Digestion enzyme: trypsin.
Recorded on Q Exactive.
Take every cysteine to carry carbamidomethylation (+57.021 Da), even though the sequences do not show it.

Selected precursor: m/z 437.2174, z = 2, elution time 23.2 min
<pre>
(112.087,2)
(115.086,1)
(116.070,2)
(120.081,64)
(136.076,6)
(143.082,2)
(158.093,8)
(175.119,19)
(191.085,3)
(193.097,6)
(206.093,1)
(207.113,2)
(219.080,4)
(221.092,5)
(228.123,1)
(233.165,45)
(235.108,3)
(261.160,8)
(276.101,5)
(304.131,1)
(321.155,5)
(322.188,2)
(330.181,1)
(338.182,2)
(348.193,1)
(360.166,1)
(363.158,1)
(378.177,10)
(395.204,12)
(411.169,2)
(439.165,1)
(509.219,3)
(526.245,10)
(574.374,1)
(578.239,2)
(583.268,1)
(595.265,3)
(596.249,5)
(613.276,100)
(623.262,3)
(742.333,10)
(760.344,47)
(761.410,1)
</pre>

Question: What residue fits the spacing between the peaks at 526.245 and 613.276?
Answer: gap=87.031; residue=serine (S); residue mass=87.032

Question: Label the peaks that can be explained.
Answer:
112.087 → immonium R-17
120.081 → immonium F
136.076 → immonium Y
158.093 → y1-17
175.119 → y1
191.085 → int. SM-28
193.097 → int. GY-28
207.113 → int. FS-28
219.080 → int. SM
221.092 → int. GY
233.165 → a2
235.108 → int. FS
261.160 → b2
276.101 → int. SMG
321.155 → y2-17
330.181 → b3-18
338.182 → y2
348.193 → b3
378.177 → y3-17
395.204 → y3
439.165 → int. SMGY
509.219 → y4-17
526.245 → y4
595.265 → y5-18
596.249 → y5-17
613.276 → y5
742.333 → y6-18
760.344 → y6

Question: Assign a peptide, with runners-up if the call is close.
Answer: IFSMGYR (confidence 0.99)